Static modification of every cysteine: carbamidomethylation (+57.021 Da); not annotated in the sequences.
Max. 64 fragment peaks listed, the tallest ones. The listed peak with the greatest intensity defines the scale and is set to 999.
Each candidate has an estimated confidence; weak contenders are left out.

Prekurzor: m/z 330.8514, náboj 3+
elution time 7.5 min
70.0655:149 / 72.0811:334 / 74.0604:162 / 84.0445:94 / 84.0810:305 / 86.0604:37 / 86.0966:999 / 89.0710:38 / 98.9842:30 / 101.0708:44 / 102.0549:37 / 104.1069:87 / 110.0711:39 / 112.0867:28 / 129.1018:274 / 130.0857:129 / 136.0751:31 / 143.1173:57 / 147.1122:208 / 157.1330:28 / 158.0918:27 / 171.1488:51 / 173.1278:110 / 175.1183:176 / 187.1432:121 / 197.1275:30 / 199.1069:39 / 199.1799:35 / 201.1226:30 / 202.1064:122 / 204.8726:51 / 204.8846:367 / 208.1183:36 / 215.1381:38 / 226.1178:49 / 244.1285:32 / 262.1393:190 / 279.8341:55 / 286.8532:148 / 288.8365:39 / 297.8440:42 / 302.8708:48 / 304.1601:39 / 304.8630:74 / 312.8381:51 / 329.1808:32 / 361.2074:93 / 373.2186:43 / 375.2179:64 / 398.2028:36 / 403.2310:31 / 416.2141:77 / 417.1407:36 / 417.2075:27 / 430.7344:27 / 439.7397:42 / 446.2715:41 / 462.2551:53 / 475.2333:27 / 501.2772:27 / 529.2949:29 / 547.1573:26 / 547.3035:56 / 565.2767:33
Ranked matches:
#1 DKATLTVDK | 0.75
#2 other | 0.25
Measured neutral mass: 989.532 Da
What each peak is: 147.1122 [y1], 74.0604 [y1++], 262.1393 [y2], 361.2074 [y3], 462.2551 [y4], 244.1285 [b2], 416.2141 [b4], 529.2949 [b5], 129.1018 [y1-H2O], 130.0857 [y1-NH3], 226.1178 [b2-H2O], 398.2028 [b4-H2O], 173.1278 [internal TV-CO], 187.1432 [internal TL-CO], 197.1275 [internal TL-H2O], 201.1226 [internal TV], 215.1381 [internal TL], 72.0811 [imm(V)], 84.0810 [imm(K-NH3)], 86.0966 [imm(L/I)]

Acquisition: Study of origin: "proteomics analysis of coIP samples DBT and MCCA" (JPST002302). Material from Mus musculus was analysed. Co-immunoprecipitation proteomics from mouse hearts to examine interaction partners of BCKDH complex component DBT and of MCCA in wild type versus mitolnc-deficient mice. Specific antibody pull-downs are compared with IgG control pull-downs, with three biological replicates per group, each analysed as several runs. Conditions of this sample: genotype: wild type; treatment: anti-MCCA antibody pull-down. Cleaved with trypsin. These are HCD spectra acquired on Q Exactive.